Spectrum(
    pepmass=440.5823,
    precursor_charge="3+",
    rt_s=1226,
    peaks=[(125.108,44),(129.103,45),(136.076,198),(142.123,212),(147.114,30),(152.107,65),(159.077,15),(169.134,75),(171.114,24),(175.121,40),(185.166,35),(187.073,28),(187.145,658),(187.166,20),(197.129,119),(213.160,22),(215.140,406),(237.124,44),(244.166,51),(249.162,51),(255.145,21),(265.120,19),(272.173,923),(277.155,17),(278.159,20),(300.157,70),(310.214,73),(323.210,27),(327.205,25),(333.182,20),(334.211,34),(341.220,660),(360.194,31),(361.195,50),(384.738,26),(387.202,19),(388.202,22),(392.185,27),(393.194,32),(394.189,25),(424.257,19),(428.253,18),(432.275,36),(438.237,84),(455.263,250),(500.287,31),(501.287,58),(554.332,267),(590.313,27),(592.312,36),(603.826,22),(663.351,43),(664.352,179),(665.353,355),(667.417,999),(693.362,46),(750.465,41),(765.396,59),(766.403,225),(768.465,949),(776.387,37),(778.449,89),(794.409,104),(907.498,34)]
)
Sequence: IGELITTGEMKK (90%)
PTMs: none; Monoisotopic mass: 1318.7166 Da; Precursor mass error: +6.4 ppm; Explained intensity: 5%; Cleavages seen: 8 of 11; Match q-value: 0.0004; Protein match: DNA-directed DNA polymerase (SAMN02745219_01380, A0A1M6F6J7); Neutral mass: 1318.725 Da; Order not shown by the fragments: G8-K11
Matched peaks:
* 147.114 = y1
* 592.312 = y5
* 693.362 = y6
* 794.409 = y7
* 907.498 = y8
* 603.826 = y11^2
* 171.114 = b2
* 300.157 = b3
* 129.103 = y1-H2O
Apparently also in the isolation window: ITLVNPPK [z=2] - b2 215.140, y2 244.166, y3 341.220, y4 455.263, y5 554.332, y6 667.417, y7 768.465

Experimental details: Sample: Desulfofundulus sp. TPOSR. Experimental condition: strain: TPOSR (DSM 110707); genome: GCF_011393055.1; material: cells; treatment: lactate (20 mM) as electron donor; time: mid-exponential phase. Protein digestion was performed with trypsin. Instrument: Orbitrap Exploris 480; fragmentation: HCD.